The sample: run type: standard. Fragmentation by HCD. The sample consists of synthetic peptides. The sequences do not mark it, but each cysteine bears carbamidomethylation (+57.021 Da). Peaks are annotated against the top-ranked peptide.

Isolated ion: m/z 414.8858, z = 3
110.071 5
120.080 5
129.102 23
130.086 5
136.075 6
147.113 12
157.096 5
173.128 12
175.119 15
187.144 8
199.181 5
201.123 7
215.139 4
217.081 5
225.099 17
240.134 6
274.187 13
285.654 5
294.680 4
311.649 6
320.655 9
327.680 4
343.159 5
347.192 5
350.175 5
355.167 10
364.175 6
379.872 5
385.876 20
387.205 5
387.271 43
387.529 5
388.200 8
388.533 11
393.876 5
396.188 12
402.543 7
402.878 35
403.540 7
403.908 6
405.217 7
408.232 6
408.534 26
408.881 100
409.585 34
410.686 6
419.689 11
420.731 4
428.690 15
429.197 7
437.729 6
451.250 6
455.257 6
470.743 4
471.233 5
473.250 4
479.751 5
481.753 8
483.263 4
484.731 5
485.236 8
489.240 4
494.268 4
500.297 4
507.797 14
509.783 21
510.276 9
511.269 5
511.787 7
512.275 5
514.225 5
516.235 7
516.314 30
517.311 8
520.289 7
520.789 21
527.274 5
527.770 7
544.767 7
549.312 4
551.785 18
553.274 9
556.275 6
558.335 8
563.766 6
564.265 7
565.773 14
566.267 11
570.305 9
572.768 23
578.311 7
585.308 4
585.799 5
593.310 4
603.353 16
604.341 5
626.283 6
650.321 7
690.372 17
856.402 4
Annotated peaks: 110.07 = immonium H, 175.12 = y1, 225.10 = b2, 274.19 = y2, 311.65 = b6-H2O 2+, 320.66 = b6 2+, 355.17 = b7-H2O 2+, 364.18 = b7 2+, 385.88 = y10 3+, 387.27 = y3, 408.88 = p-H2O 3+, 419.69 = b8-H2O 2+, 428.69 = b8 2+, 485.24 = b9 2+, 509.78 = y9 2+, 516.31 = y4, 553.27 = b5, 578.31 = y10 2+, 603.35 = y5, 690.37 = y6
Top candidate: SHKAESSELVR
Est. probability: 0.99
Calculated monoisotopic mass: 1241.6364 Da
Error: -0.7 ppm
Bond coverage: 8 of 10
Precursor neutral mass: 1241.636 Da
Order not shown by the fragments: K3-E5